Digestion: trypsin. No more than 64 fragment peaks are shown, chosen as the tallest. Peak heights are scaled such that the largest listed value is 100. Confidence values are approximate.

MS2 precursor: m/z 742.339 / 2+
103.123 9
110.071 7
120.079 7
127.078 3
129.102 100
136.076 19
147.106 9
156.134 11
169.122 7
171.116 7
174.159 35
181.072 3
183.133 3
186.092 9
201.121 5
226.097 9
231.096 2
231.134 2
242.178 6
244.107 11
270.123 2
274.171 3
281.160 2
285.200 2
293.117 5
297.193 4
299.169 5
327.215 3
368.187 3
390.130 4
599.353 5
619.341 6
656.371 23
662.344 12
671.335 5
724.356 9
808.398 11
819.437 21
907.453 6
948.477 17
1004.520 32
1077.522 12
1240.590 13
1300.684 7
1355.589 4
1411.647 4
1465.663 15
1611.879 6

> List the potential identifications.
QDYEEYGPDIVR (very high)

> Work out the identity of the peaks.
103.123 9 ?
110.071 7 ?
120.079 7 ?
127.078 3 ?
129.102 100 ?
136.076 19 imm Y
147.106 9 ?
156.134 11 ?
169.122 7 ?
171.116 7 ?
174.159 35 ?
181.072 3 ?
183.133 3 ?
186.092 9 ?
201.121 5 ?
226.097 9 ?
231.096 2 ?
231.134 2 ?
242.178 6 ?
244.107 11 ?
270.123 2 ?
274.171 3 ?
281.160 2 ?
285.200 2 ?
293.117 5 ?
297.193 4 ?
299.169 5 ?
327.215 3 ?
368.187 3 ?
390.130 4 b3-NH3+
599.353 5 y5+
619.341 6 ?
656.371 23 y6+
662.344 12 ?
671.335 5 ?
724.356 9 ?
808.398 11 ?
819.437 21 y7+
907.453 6 ?
948.477 17 y8+
1004.520 32 ?
1077.522 12 y9+
1240.590 13 y10+
1300.684 7 ?
1355.589 4 ?
1411.647 4 ?
1465.663 15 ?
1611.879 6 ?

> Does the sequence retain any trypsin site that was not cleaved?
No missed sites.

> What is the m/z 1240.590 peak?
m/z: 1240.590 | Ion: y10+ | Description: the last 10 residues (YEEYGPDIVR), charge 1+

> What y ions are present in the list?
y5, y6, y7, y8, y9 and y10.